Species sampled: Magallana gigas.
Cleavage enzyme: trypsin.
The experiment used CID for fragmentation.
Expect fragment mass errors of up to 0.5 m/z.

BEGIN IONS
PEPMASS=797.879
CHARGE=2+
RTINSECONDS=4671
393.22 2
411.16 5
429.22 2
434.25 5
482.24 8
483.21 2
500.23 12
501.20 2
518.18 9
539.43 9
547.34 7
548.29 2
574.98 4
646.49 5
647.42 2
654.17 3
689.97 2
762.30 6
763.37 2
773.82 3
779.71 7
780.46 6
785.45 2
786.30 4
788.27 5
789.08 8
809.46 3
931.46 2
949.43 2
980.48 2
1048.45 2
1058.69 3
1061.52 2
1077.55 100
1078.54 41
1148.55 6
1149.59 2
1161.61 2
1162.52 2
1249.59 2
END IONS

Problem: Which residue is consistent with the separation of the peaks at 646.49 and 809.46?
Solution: The gap is 162.97, which matches tyrosine (Y), residue mass 163.06.

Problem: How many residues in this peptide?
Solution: A total of 14 residues.

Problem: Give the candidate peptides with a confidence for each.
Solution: ESETAPGNYVLC[Carbamidomethyl]VR (secure)

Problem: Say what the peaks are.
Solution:
b4-H2O	429.22
y3	434.25
y8-NH3 2+ or y8-H2O 2+	482.24
b5-H2O	500.23
b5	518.18
y9 2+	539.43
y4	547.34
y4 iso1	548.29
y10 2+	574.98
y5	646.49
y5 iso1	647.42
y12 2+	689.97
b8	786.30
precursor-H2O 2+	789.08
y6	809.46
b9-H2O	931.46
b9	949.43
y8	980.48
b10	1048.45
y9	1077.55
y9 iso1	1078.54
y10	1148.55
y10 iso1	1149.59
b11	1161.61
y11	1249.59

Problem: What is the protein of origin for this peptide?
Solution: Tyrosine-protein kinase (A0A8W8LFJ1), residues 173 to 186; it is shared, with other genes numbering 3.

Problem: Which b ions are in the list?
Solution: b5, b8, b9, b10 and b11.